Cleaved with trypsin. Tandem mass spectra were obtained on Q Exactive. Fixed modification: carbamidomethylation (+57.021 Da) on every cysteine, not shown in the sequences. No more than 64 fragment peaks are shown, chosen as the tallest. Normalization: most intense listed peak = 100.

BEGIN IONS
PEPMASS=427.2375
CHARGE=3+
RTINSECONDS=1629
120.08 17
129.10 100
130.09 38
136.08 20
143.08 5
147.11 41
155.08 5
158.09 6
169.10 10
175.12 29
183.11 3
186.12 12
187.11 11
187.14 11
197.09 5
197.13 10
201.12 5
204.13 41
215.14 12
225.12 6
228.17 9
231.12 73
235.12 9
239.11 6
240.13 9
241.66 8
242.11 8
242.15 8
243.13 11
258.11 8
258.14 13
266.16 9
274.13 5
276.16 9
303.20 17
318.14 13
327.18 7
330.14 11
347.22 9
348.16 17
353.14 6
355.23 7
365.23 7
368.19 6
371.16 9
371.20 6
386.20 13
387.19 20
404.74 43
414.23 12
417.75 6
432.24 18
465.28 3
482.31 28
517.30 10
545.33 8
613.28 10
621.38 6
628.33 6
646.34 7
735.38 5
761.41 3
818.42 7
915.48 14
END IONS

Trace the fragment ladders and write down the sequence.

Precursor m/z 427.2375, charge 3+, neutral mass 1278.691 Da.

The y series goes from the C-terminus, and its starting value is water plus a proton (19.018):
y1 147.11: +128.09 = K
y2 204.13: +57.02 = G
y3 303.20: +99.07 = V
y4 432.24: +129.04 = E
y5 545.33: +113.09 = L/I
y7 761.41: +216.08 = tentatively D + T, or E + S, order unknown
y8 818.42: +57.01 = G
y9 915.48: +97.06 = P
The whole peptide (MH+) lies 364.22 above the last y ion, matching a stretch of undetermined residues

b ions in order from the N-terminus, measured from a proton (1.007):
b2 228.17: +227.16 = tentatively K + V, order unknown
b3 365.23: +137.06 = H
b(n) 735.38: +370.15 = a stretch of undetermined residues

The steps fix <227.16>HPG<216.08>LEVGK, where a mass stands for residues that they leave open. Any L could be I.

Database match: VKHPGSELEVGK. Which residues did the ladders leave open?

VK weighs 227.163, for the gap of 227.16.
SE weighs 216.075, for the gap of 216.08.
The whole peptide comes to 1278.693 Da, against 1278.691 measured.

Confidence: confident
Ions assigned: {"147.11": "y1", "204.13": "y2", "303.20": "y3", "432.24": "y4", "545.33": "y5", "761.41": "y7", "818.42": "y8", "915.48": "y9", "228.17": "b2", "365.23": "b3", "735.38": "b7", "368.19": "b7^2", "129.10": "y1-H2O", "130.09": "y1-NH3", "186.12": "y2-H2O", "187.11": "y2-NH3", "414.23": "y4-H2O", "347.22": "b3-H2O", "242.11": "internal-PGS", "371.16": "internal-PGSE", "387.19": "internal-GSEL", "613.28": "internal-PGSELE"}